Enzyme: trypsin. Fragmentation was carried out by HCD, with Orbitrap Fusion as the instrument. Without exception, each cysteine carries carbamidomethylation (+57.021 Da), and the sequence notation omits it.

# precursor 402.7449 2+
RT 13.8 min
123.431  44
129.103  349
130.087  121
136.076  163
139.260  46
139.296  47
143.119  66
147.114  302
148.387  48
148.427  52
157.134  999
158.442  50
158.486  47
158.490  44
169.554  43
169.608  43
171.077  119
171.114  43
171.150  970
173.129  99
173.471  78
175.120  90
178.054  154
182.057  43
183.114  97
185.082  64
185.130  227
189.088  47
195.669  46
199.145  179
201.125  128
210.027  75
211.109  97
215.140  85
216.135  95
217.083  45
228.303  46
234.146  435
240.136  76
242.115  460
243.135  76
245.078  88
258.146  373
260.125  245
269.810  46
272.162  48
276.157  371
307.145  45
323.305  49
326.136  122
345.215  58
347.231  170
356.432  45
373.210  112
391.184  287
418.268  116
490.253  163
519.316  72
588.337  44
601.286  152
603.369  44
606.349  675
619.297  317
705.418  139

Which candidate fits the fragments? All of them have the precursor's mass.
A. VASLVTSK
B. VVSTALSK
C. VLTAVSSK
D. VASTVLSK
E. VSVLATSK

Candidate B, VVSTALSK.

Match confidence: 0.99
Annotated peaks:
147.114: y1+
234.146: y2+
347.231: y3+
418.268: y4+
519.316: y5+
606.349: y6+
705.418: y7+
199.145: b2+
129.103: y1-H2O+
130.087: y1-NH3+
216.135: y2-H2O+
201.125: y4-NH3++
588.337: y6-H2O+
171.150: a2+
242.115: internal STA-H2O
260.125: internal STA
272.162: internal ALS
373.210: internal STAL